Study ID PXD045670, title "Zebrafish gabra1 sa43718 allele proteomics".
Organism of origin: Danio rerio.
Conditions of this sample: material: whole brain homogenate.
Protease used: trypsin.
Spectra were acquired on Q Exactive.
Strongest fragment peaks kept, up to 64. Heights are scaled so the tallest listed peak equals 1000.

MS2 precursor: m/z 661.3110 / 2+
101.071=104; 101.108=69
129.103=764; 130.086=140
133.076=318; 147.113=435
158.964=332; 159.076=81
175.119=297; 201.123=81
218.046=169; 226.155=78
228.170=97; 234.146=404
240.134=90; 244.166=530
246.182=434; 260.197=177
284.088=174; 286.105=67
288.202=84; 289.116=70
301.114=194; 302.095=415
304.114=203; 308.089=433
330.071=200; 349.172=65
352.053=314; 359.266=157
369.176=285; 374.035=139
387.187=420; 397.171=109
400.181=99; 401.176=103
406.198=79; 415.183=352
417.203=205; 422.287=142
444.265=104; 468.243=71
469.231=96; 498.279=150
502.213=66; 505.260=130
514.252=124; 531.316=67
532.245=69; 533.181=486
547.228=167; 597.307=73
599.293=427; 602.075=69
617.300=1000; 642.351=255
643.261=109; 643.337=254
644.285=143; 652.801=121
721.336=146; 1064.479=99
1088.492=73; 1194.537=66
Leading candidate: KEEDVSEVGDSK
Conf.: 99%
Lower-ranked matches: none
Modified residues: none
Precursor mass error: +2.2 ppm
Intensity explained: 26%
Backbone bonds with an ion: 9 of 11
Protein match: Spliceosome-associated protein CWC27 homolog (cwc27, Q7ZW86)
Species: Danio rerio
Measured neutral mass: 1320.607 Da
Peak identities:
mz,ion
101.11,a1
129.10,y1-H2O
130.09,y1-NH3
147.11,y1
234.15,y2
240.13,b2-H2O
349.17,y3
369.18,b3-H2O
387.19,b3
400.18,b7-H2O++
406.20,y4
502.21,b4
505.26,y5
652.80,p-NH3++
721.34,y7
1064.48,y10
1088.49,b10